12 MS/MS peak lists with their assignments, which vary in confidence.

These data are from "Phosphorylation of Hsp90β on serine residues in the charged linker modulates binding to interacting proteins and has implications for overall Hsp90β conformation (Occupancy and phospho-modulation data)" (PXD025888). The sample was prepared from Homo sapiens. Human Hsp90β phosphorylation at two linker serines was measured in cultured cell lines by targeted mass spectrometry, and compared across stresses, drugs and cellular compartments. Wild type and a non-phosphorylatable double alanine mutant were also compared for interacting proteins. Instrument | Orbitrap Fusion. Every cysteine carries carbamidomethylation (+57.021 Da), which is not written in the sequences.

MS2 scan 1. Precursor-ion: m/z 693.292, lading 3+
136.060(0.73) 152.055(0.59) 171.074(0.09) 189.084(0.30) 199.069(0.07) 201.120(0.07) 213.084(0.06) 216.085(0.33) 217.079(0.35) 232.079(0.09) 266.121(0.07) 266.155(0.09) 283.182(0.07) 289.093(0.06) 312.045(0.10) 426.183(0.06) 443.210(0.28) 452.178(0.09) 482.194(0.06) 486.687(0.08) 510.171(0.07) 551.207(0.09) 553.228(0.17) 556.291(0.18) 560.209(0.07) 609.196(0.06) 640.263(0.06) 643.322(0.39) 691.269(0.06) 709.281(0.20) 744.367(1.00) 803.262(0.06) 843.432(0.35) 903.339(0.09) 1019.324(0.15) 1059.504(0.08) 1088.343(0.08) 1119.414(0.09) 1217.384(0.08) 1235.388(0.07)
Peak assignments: 283.182 = y_2 | 443.210 = y_3 | 556.291 = y_4 | 643.322 = y_5 | 744.367 = y_6 | 843.432 = y_7 | 1059.504 = y_9 | 217.079 = b_2 | 482.194 = b_5 | 553.228 = b_6 | 640.263 = b_7 | 1019.324 = b_10 | 510.171 = b_10(2+) | 1235.388 = b_12 | 266.155 = y_2-NH3 | 426.183 = y_3-NH3 | 199.069 = b_2-H2O | 709.281 = b_8-H3PO4 | 1088.343 = b_11-H2O | 1217.384 = b_12-H2O | 609.196 = b_12-H2O(2+) | 189.084 = a_2 | 201.120 = VT internal | 213.084 = PD internal | 266.121 = AGH internal | 289.093 = CQ internal
First choice: SEAGHASS[Phospho]PDSEVTSLCQK[Label:13C(6)15N(2)] - highly likely
Modifications: phosphorylation on S8 and a heavy SILAC label on K19; Bonds covered: 11 of 18

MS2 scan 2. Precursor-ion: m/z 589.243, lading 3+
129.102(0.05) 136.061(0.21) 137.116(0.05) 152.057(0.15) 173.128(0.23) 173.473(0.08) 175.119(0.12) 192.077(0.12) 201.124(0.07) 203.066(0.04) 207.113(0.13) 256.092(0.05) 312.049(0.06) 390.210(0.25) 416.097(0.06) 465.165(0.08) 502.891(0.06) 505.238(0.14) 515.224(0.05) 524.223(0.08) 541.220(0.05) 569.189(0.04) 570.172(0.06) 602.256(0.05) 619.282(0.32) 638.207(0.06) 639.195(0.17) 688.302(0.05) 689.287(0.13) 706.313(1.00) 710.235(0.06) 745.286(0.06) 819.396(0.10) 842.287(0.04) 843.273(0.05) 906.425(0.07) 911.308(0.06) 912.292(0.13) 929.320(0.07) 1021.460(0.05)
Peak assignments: 175.119 = y_1 | 390.210 = y_3 | 505.238 = y_4 | 619.282 = y_5 | 706.313 = y_6 | 819.396 = y_7 | 906.425 = y_8 | 1021.460 = y_9 | 602.256 = y_5-NH3 | 688.302 = y_6-H2O | 689.287 = y_6-NH3 | 416.097 = b_3-NH3 | 569.189 = b_5-H2O | 570.172 = b_5-NH3 | 842.287 = b_8-H2O | 843.273 = b_8-NH3 | 929.320 = b_9-H2O | 465.165 = b_9-H2O(2+) | 173.128 = SL-CO internal | 201.124 = SL internal | 203.066 = DS internal
First choice: QHS[Phospho]PGSADSLSNDSQR - highly likely
Modifications: phosphorylation on S3; Bonds covered: 8 of 15

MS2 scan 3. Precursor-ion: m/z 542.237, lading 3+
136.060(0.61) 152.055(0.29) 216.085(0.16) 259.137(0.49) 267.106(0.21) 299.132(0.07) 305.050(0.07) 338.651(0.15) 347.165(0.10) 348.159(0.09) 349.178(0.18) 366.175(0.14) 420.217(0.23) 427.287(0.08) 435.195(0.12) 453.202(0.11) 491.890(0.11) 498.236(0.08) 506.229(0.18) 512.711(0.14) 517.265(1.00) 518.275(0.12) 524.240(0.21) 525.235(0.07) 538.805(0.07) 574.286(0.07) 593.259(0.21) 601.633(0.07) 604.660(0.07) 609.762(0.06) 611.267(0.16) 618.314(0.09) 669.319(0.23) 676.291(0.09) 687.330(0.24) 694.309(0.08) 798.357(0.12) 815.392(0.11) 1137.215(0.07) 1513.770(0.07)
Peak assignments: 349.178 = y_3 | 420.217 = y_4 | 517.265 = y_5 | 259.137 = y_5(2+) | 618.314 = y_6 | 267.106 = b_2 | 366.175 = b_3 | 453.202 = b_4 | 524.240 = b_5 | 611.267 = b_6 | 687.330 = y_7-H3PO4 | 815.392 = y_8-H3PO4 | 348.159 = b_3-H2O | 435.195 = b_4-H2O | 506.229 = b_5-H2O | 593.259 = b_6-H2O | 694.309 = b_7-H2O | 518.275 = y_5+i | 525.235 = b_5+i
First choice: HEVSASTQS[Phospho]TPASSR - highly likely
Modifications: phosphorylation on S9; Bonds covered: 9 of 14

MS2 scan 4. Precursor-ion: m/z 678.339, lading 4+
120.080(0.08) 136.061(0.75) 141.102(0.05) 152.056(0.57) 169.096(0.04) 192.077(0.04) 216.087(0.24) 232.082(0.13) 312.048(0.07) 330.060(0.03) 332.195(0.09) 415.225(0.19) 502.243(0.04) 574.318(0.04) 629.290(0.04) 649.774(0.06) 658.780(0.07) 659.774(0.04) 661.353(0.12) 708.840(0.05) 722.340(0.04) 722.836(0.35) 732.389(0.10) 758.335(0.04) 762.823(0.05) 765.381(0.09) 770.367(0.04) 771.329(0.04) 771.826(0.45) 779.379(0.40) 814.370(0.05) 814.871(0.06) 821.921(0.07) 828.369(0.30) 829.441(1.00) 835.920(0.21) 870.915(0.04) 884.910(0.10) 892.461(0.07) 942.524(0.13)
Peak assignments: -
First choice: no peptide assigned

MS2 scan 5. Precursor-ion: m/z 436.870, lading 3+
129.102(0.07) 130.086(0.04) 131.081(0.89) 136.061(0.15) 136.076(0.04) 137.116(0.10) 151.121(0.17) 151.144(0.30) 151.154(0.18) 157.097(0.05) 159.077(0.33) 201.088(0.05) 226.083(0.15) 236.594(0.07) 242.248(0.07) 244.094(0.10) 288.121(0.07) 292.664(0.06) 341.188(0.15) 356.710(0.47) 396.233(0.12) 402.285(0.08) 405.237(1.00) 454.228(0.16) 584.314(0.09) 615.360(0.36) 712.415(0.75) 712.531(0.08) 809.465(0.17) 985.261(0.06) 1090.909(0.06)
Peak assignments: 402.285 = y_3 | 454.228 = y_8(2+) | 159.077 = b_2 | 288.121 = b_3 | 129.102 = y_1-H2O | 130.086 = y_1-NH3 | 615.360 = y_6-H3PO4 | 712.415 = y_7-H3PO4 | 356.710 = y_7-H3PO4(2+) | 809.465 = y_8-H3PO4 | 405.237 = y_8-H3PO4(2+) | 131.081 = a_2 | 201.088 = AE internal | 226.083 = EN-H2O internal | 244.094 = EN internal
First choice: SAENPPSGS[Phospho]VRK - more likely than not; SAENPPS[Phospho]GSVRK - less likely
The doubt is over which residue is modified.

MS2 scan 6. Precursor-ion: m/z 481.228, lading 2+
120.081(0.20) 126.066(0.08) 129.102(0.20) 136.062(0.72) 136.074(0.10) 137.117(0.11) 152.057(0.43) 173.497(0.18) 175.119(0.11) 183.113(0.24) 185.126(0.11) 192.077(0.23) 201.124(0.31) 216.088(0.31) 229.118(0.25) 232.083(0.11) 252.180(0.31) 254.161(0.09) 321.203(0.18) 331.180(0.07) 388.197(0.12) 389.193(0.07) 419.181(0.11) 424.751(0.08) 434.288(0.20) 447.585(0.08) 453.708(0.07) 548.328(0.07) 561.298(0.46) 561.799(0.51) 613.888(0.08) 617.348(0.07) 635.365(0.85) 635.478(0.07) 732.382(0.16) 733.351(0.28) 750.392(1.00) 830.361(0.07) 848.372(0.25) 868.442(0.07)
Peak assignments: 252.180 = y_2 | 419.181 = y_3 | 733.351 = y_6 | 848.372 = y_7 | 229.118 = b_2 | 137.117 = y_1-H2O | 321.203 = y_3-H3PO4 | 434.288 = y_4-H3PO4 | 548.328 = y_5-H3PO4 | 635.365 = y_6-H3PO4 | 750.392 = y_7-H3PO4 | 830.361 = y_7-H2O | 201.124 = a_2
First choice: IDSNIS[Phospho]PK[Label:13C(6)15N(2)] - almost certain
Modifications: phosphorylation on S6 and a heavy SILAC label on K8; Bonds covered: 4 of 7

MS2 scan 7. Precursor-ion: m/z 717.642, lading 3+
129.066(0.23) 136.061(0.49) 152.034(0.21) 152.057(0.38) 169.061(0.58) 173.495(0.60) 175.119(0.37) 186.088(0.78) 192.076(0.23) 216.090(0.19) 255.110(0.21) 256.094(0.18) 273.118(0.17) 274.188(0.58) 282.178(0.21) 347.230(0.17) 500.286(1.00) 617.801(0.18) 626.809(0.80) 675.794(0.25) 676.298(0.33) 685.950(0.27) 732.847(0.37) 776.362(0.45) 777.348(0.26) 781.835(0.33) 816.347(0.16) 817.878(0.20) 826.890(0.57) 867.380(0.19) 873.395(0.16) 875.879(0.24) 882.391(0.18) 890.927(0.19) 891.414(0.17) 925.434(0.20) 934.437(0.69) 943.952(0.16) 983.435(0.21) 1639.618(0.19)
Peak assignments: 175.119 = y_1 | 274.188 = y_2 | 500.286 = y_4 | 675.794 = y_11(2+) | 781.835 = y_13(2+) | 875.879 = y_15(2+) | 983.435 = y_17(2+) | 186.088 = b_2 | 273.118 = b_3 | 626.809 = y_11-H3PO4(2+) | 732.847 = y_13-H3PO4(2+) | 776.362 = y_14-H3PO4(2+) | 816.347 = y_14-H2O(2+) | 826.890 = y_15-H3PO4(2+) | 867.380 = y_15-NH3(2+) | 890.927 = y_16-H3PO4(2+) | 934.437 = y_17-H3PO4(2+) | 169.061 = b_2-NH3 | 255.110 = b_3-H2O | 256.094 = b_3-NH3 | 777.348 = b_15-H3PO4(2+) | 676.298 = y_11(2+)+i | 891.414 = y_16-H3PO4(2+)+i
First choice: GQSQTSPDHRSDTSS[Phospho]PEVR - more likely than not; GQSQTSPDHRSDTS[Phospho]SPEVR - less likely; GQSQTSPDHRS[Phospho]DTSSPEVR - less likely; GQSQTSPDHRSDT[Phospho]SSPEVR - less likely
The doubt is over which residue is modified.

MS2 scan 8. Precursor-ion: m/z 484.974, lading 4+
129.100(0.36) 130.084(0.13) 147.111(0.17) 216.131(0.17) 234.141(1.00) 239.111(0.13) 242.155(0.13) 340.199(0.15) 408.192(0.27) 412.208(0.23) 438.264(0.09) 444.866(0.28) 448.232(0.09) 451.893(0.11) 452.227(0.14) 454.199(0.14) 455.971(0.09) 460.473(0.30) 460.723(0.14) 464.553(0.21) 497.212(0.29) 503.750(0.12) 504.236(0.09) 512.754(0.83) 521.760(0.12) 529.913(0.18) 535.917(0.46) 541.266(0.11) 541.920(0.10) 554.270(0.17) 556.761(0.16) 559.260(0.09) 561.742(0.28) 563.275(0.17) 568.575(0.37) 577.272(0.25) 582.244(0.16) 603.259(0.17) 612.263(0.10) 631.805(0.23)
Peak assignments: -
First choice: unidentified

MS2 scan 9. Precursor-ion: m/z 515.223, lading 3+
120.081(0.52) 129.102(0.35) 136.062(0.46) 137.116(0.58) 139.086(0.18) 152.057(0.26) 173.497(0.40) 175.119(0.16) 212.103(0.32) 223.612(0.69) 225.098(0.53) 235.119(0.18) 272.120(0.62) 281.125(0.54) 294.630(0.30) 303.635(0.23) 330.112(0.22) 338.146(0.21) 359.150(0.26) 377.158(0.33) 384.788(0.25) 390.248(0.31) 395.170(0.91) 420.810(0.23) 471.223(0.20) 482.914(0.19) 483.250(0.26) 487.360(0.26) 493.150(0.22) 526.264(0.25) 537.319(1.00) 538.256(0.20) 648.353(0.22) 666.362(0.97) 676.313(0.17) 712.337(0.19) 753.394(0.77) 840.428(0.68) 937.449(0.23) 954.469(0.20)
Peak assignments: 390.248 = y_3 | 537.319 = y_4 | 666.362 = y_5 | 753.394 = y_6 | 840.428 = y_7 | 954.469 = y_8 | 526.264 = y_9(2+) | 225.098 = b_2 | 493.150 = b_4 | 129.102 = y_1-H2O | 648.353 = y_5-H2O | 937.449 = y_8-NH3 | 395.170 = b_4-H3PO4 | 303.635 = b_6-H3PO4(2+) | 212.103 = PN internal | 120.081 = F immonium
First choice: HSS[Phospho]TPNSSEFSRK - more likely than not; HSST[Phospho]PNSSEFSRK - less likely; HS[Phospho]STPNSSEFSRK - less likely
The doubt is over which residue is modified.

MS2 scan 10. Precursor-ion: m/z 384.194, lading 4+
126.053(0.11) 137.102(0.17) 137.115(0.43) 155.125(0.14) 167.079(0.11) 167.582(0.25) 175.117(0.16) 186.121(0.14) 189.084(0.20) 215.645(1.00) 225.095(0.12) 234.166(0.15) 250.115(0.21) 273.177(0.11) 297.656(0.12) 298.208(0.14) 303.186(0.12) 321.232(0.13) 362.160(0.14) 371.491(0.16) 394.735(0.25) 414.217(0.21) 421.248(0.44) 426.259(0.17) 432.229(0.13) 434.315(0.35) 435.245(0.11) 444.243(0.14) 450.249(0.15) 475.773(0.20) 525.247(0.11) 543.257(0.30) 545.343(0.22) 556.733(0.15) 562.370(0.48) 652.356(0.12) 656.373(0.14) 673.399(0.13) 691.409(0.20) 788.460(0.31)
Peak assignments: 155.125 = y_1 | 321.232 = y_2 | 434.315 = y_3 | 562.370 = y_4 | 691.409 = y_5 | 788.460 = y_6 | 394.735 = y_6(2+) | 137.115 = y_1-H2O | 545.343 = y_4-NH3 | 273.177 = y_4-NH3(2+) | 673.399 = y_5-H2O | 450.249 = y_7-H2O(2+) | 189.084 = a_2
First choice: SES[Phospho]PK[Label:13C(6)15N(2)]EPEQLR[Label:13C(6)15N(4)]K[Label:13C(6)15N(2)] - more likely than not; S[Phospho]ESPK[Label:13C(6)15N(2)]EPEQLR[Label:13C(6)15N(4)]K[Label:13C(6)15N(2)] - less likely
The doubt is over which residue is modified.

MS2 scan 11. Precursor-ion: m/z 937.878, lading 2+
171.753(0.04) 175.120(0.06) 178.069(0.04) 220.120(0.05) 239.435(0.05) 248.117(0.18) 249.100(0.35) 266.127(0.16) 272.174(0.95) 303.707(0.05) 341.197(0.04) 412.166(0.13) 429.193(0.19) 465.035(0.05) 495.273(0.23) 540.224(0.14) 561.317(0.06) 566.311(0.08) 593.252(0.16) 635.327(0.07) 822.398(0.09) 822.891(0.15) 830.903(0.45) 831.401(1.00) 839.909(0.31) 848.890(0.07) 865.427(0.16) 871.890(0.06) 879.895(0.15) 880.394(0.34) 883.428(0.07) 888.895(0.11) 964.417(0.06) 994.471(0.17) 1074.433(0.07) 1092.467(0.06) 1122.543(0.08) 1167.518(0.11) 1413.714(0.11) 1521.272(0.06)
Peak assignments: 175.120 = y_1 | 272.174 = y_2 | 593.252 = y_5 | 266.127 = b_2 | 429.193 = b_3 | 341.197 = y_3-H3PO4 | 495.273 = y_5-H3PO4 | 566.311 = y_6-H3PO4 | 248.117 = b_2-H2O | 249.100 = b_2-NH3 | 412.166 = b_3-NH3 | 540.224 = b_4-NH3 | 888.895 = p-H3PO4(2+)
First choice: QHYQKETES[Phospho]APGS[Phospho]PR - more likely than not; QHYQKET[Phospho]ESAPGS[Phospho]PR - less likely
The doubt is over which residue is modified.

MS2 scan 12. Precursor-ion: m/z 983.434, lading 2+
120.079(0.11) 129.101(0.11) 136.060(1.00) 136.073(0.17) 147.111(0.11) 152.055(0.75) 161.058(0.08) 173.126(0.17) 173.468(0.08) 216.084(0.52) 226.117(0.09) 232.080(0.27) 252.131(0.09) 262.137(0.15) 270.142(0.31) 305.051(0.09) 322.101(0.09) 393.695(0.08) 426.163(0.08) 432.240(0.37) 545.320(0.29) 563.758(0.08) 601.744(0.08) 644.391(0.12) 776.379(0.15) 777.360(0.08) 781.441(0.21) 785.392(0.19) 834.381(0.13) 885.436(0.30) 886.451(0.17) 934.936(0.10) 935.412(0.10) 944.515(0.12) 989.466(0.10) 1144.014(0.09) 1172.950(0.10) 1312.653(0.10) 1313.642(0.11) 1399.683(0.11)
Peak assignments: 147.111 = y_1 | 262.137 = y_2 | 432.240 = y_4 | 545.320 = y_5 | 644.391 = y_6 | 781.441 = y_7 | 944.515 = y_8 | 129.101 = y_1-H2O | 834.381 = y_15-H3PO4(2+) | 270.142 = b_3-H3PO4 | 173.126 = a_2 | 136.073 = Y immonium
First choice: SLS[Phospho]TSGES[Phospho]LYHVLGLDK - about even; SLS[Phospho]TS[Phospho]GESLYHVLGLDK - less likely; SLSTS[Phospho]GES[Phospho]LYHVLGLDK - less likely; SLST[Phospho]SGES[Phospho]LYHVLGLDK - less likely
The doubt is over which residue is modified.